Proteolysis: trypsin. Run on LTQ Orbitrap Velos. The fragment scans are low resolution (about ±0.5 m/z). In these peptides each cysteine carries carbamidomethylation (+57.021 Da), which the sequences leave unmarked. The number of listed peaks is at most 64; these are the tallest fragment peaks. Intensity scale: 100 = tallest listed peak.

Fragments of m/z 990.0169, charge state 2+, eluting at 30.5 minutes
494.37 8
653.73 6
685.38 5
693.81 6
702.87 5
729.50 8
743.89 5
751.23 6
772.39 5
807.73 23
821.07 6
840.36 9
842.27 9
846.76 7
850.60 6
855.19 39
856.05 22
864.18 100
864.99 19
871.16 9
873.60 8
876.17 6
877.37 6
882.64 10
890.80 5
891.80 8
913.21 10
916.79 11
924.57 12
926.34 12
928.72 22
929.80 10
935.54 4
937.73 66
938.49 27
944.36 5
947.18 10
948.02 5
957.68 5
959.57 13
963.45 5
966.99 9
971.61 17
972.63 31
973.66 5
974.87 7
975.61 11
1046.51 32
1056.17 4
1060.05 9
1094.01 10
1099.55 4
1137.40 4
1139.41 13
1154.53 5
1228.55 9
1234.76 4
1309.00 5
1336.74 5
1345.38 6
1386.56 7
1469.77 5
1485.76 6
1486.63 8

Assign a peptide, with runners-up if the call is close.
KPLEDEKCVESAVKIFS
Match confidence: 0.99
Also possible: none

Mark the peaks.
864.18 = b15(2+), 937.73 = b16(2+), 855.19 = b15-18(2+), 1139.41 = y10, 926.34 = y16(2+), 1228.55 = b10, 840.36 = b7, 494.37 = y4, 1386.56 = b12, 1485.76 = b13, 821.07 = y14(2+), 1099.55 = b9

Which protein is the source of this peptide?
Glutathione S-transferase alpha-3 (Gsta3, P04904), residues 205 to 221.